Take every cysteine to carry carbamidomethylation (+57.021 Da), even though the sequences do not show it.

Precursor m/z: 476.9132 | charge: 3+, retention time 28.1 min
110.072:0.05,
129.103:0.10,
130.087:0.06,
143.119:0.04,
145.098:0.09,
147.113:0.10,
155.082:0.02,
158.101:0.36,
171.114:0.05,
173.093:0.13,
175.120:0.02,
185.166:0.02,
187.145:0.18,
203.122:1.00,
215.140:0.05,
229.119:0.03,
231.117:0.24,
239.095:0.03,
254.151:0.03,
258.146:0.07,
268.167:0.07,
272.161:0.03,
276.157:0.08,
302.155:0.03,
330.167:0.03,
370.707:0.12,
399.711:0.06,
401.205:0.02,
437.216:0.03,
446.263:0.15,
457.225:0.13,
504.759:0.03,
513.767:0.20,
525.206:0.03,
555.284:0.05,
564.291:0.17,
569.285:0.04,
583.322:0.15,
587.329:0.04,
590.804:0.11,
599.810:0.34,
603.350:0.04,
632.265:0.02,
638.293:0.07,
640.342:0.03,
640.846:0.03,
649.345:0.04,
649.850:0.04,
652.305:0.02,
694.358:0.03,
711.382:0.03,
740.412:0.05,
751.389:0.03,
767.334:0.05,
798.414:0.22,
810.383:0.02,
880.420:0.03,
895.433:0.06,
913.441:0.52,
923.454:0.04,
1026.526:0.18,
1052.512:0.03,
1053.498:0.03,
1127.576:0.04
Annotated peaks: 203.12 (a2), 913.44 (y8), 599.81 (y11^2), 231.12 (b2), 798.41 (y7), 513.77 (y9^2), 1026.53 (y9), 187.15 (internal TI-CO), 564.29 (y10^2), 446.26 (y4), 583.32 (y5), 173.09 (internal AT), 457.23 (y8^2), 590.80 (y11-H2O^2), 147.11 (y1), 129.10 (y1-H2O), 145.10 (internal AT-CO), 276.16 (y2), 258.15 (y2-H2O), 895.43 (y8-H2O), 399.71 (y7^2), 130.09 (y1-NH3), 215.14 (internal TI), 110.07 (immonium H), 555.28 (y10-H2O^2), 171.11 (internal VA), 1127.58 (y10), 649.85 (y12^2+i), 649.35 (y12^2), 143.12 (internal VA-CO), 272.16 (internal VAT), 254.15 (internal VAT-H2O), 330.17 (internal TID), 711.38 (y6), 229.12 (internal ID), 504.76 (y9-H2O^2), 302.16 (b3), 640.85 (y12-H2O^2+i), 437.22 (internal HGIE), 640.34 (y12-H2O^2), 694.36 (y6-NH3), 155.08 (internal AT-H2O), 401.21 (internal ATID)
Candidates, best first: {"MVATIDSQHGIEK": 0.99}
Formula: C60H101N17O21S; Calculated mass: 1427.7079 Da; Intensity explained: 81%; Protein match: von Willebrand factor A domain-containing protein 5A (VWA5A, O00534); Position in protein: 182-194; Species: Homo sapiens; Order not shown by the fragments: G10-I11

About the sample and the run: Organism(s): Homo sapiens. The fragmentation method was HCD.